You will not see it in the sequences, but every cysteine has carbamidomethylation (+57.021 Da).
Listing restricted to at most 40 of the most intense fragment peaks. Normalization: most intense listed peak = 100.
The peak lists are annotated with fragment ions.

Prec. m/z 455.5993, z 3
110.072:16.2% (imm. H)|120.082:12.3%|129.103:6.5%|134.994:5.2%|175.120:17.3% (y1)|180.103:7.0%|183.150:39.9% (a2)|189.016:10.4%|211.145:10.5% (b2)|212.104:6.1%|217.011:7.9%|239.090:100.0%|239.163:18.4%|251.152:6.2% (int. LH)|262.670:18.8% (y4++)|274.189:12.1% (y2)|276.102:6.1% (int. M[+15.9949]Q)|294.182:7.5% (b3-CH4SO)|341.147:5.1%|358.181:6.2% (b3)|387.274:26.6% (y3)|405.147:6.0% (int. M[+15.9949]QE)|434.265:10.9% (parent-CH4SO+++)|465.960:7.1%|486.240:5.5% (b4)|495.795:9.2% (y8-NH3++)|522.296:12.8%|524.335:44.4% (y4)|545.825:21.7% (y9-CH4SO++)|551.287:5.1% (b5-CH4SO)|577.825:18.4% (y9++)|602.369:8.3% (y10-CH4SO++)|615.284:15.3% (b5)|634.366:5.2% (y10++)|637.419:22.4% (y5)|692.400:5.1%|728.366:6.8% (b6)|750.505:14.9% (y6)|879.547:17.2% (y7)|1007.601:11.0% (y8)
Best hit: PIM[+15.9949]QELLHIVR
Assignment confidence: 0.99
Precursor error: +8.4 ppm; From protein: Importin-8 (IPO8, O15397); Protein positions: 542-552; Neutral mass: 1363.776 Da

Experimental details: The sample material stems from Homo sapiens. The protein sample was treated with trypsin for digestion. Peptide fragmentation: HCD.